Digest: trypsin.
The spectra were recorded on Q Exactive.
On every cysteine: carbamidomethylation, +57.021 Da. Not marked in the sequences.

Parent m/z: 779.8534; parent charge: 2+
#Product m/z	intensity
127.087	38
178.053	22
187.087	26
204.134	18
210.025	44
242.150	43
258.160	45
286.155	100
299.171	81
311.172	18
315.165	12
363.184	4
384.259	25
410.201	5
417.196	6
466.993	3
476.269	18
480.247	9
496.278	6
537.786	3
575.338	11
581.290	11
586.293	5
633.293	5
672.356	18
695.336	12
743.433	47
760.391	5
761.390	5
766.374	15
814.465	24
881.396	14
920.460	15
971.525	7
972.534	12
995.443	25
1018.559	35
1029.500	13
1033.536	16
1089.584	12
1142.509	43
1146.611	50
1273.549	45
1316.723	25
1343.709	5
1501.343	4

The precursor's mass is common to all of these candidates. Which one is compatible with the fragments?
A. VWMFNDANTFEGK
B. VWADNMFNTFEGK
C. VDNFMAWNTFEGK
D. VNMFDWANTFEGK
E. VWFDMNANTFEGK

Answer A: VWMFNDANTFEGK.

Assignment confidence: 0.99
Annotated peaks:
mz,ion
204.134,y2 +GK
480.247,y4 +FE
581.290,y5 +T
695.336,y6 +N
766.374,y7 +A
881.396,y8 +D
995.443,y9 +N
1142.509,y10 +F
1273.549,y11 +M
286.155,b2 +VW
417.196,b3 +M
315.165,y3-H2O
258.160,a2
Probable co-eluting peptide: IQGIGAGFAPAVLDTK (2+), giving b2 242.150, b3 299.171, y4 476.269, y5 575.338, y7 743.433, y8 814.465, y10 1018.559, y12 1146.611, y14 1316.723